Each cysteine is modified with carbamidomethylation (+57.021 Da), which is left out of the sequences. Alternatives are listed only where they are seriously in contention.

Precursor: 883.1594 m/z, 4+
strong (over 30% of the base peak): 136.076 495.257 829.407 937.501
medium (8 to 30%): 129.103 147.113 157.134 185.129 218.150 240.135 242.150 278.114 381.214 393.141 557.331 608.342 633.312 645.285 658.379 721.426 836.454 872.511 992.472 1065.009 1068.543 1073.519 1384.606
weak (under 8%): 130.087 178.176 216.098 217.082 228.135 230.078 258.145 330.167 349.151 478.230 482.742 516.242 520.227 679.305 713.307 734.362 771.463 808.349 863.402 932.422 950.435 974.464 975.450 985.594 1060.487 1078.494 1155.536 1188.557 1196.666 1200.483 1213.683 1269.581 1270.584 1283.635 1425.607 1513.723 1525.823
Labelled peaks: {"129.10": "y1-H2O", "130.09": "y1-NH3", "136.08": "immonium Y", "147.11": "y1", "157.13": "a2", "185.13": "b2", "216.10": "internal TN", "217.08": "internal ES", "218.15": "y2", "228.14": "internal IN", "230.08": "internal ND", "240.14": "internal EK-H2O", "258.15": "internal EK", "278.11": "internal YN", "330.17": "internal TDL", "349.15": "internal NYA", "381.21": "y3", "393.14": "internal NDY", "478.23": "y4-NH3", "495.26": "y4", "520.23": "internal PNGNH", "608.34": "y5", "633.31": "y11-H2O++", "721.43": "y6", "829.41": "b8", "836.45": "y7", "937.50": "y8", "974.46": "b9-H2O", "975.45": "b9-NH3", "992.47": "b9", "1065.01": "y19-NH3++", "1068.54": "y9", "1073.52": "y19++", "1155.54": "b10", "1269.58": "b11", "1270.58": "b11 iso1", "1283.64": "y11", "1384.61": "b12", "1513.72": "y13"}
Best match: AIEKGTNDYYNDPNGNHLTESQMTDLINYAK
Conf.: 90%
PTMs: none | Elemental formula: C151H229N41O55S | Monoisotopic mass: 3528.6103 Da | Precursor mass error: -0.5 ppm | Explained intensity: 78% | Backbone bonds with an ion: 17 of 30 | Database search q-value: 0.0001 | Measured neutral mass: 3528.608 Da | Residues the ladder does not order: A1-I2, E3-D8, P13-L18, T19-E20, S21-Q22

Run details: The protease used was trypsin. MS2 spectra: HCD, acquired on Orbitrap Fusion Lumos.